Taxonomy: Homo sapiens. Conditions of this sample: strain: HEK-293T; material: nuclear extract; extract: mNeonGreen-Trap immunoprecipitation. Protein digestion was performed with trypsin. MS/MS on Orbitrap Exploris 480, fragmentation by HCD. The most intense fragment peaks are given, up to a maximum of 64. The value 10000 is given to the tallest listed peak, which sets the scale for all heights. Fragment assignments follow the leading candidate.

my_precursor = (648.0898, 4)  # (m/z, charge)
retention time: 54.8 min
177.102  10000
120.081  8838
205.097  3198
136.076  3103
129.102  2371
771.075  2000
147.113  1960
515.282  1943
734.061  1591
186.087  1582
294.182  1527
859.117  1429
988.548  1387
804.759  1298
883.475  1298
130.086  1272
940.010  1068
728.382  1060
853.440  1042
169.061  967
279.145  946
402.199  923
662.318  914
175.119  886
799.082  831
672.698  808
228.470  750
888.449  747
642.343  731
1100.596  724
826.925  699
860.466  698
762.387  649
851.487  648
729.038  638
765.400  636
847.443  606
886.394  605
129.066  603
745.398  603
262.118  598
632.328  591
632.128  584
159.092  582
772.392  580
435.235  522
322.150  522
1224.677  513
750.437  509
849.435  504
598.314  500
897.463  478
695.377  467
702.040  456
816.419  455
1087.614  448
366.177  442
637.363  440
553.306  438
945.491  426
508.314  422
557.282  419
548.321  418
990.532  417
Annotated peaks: 147.11 -> y1, 294.18 -> y2, 508.31 -> y4, 637.36 -> y5, 750.44 -> y6, 851.49 -> y7, 988.55 -> y8, 1087.61 -> y9, 1224.68 -> y10, 745.40 -> y12²⁺, 826.93 -> y13²⁺, 883.48 -> y14²⁺, 940.01 -> y15²⁺, 672.70 -> y16³⁺, 1100.60 -> y18²⁺, 734.06 -> y18³⁺, 205.10 -> b2, 262.12 -> b3, 129.10 -> y1-H2O, 130.09 -> y1-NH3, 177.10 -> a2, 186.09 -> int GQ, 322.15 -> int PSH, 435.24 -> int PSHL, 548.32 -> int PSHLL, 120.08 -> immonium F, 136.08 -> immonium Y
Candidates, best first: {"GFGQPSHLLYHQHVHTLETLFK": 0.99}
Modifications: none
Chemical formula: C121H177N33O31
Mass error: +0.5 ppm
Cleavages seen: 17 of 21
Protein: Zinc finger protein 319 (ZNF319, Q9P2F9)
Measured neutral mass: 2588.330 Da